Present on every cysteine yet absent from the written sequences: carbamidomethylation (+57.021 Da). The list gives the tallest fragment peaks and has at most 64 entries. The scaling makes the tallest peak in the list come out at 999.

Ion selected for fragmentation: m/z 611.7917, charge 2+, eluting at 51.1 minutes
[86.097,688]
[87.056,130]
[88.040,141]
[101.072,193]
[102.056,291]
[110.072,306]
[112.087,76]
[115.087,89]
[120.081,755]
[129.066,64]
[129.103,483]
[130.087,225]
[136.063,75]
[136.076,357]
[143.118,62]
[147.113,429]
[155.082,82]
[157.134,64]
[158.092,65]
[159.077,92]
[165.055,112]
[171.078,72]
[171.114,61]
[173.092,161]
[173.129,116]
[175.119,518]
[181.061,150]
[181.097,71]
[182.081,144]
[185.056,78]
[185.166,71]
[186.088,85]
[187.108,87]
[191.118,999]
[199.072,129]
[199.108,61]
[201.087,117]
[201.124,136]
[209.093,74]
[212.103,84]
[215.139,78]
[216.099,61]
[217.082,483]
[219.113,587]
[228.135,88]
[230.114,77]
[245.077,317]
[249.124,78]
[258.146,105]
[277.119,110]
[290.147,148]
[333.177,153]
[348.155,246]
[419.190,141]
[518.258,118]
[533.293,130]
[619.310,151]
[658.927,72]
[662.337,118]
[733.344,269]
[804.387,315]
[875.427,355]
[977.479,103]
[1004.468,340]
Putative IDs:
- AFEAANTVEDR - 99%
PTMs: none; Formula: C51H79N15O20; Calculated mass: 1221.5626 Da; Precursor mass error: +5.1 ppm; Bonds covered: 9 of 10; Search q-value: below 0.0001; Protein match: SAC3/GANP/THP3 conserved domain-containing protein (hpo-10, H2KZ29); Observed mass: 1221.569 Da; Stretches of unproven order: A1-F2
Assignments:
[86.097,688] "unknown"
[87.056,130] "immonium N"
[88.040,141] "immonium D"
[101.072,193] "unknown"
[102.056,291] "immonium E"
[110.072,306] "unknown"
[112.087,76] "immonium R-NH3"
[115.087,89] "unknown"
[120.081,755] "immonium F"
[129.066,64] "unknown"
[129.103,483] "unknown"
[130.087,225] "unknown"
[136.063,75] "unknown"
[136.076,357] "unknown"
[143.118,62] "unknown"
[147.113,429] "unknown"
[155.082,82] "unknown"
[157.134,64] "unknown"
[158.092,65] "y1-NH3"
[159.077,92] "unknown"
[165.055,112] "unknown"
[171.078,72] "unknown"
[171.114,61] "unknown"
[173.092,161] "unknown"
[173.129,116] "unknown"
[175.119,518] "y1"
[181.061,150] "unknown"
[181.097,71] "unknown"
[182.081,144] "unknown"
[185.056,78] "unknown"
[185.166,71] "unknown"
[186.088,85] "unknown"
[187.108,87] "unknown"
[191.118,999] "a2"
[199.072,129] "unknown"
[199.108,61] "unknown"
[201.087,117] "unknown"
[201.124,136] "unknown"
[209.093,74] "unknown"
[212.103,84] "unknown"
[215.139,78] "unknown"
[216.099,61] "unknown"
[217.082,483] "unknown"
[219.113,587] "b2"
[228.135,88] "unknown"
[230.114,77] "unknown"
[245.077,317] "unknown"
[249.124,78] "unknown"
[258.146,105] "unknown"
[277.119,110] "unknown"
[290.147,148] "y2"
[333.177,153] "unknown"
[348.155,246] "b3"
[419.190,141] "b4"
[518.258,118] "y4"
[533.293,130] "unknown"
[619.310,151] "y5"
[658.927,72] "unknown"
[662.337,118] "unknown"
[733.344,269] "y6"
[804.387,315] "b8"
[875.427,355] "y8"
[977.479,103] "unknown"
[1004.468,340] "y9"

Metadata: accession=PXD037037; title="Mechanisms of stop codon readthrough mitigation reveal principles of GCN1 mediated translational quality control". The study's record names Caenorhabditis elegans and Homo sapiens. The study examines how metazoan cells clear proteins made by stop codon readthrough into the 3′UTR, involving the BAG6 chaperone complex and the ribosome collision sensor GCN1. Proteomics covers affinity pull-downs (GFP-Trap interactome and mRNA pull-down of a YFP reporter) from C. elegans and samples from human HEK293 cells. Enzyme used for proteolysis: trypsin. MS instrument: Q Exactive HF | fragmentation: HCD.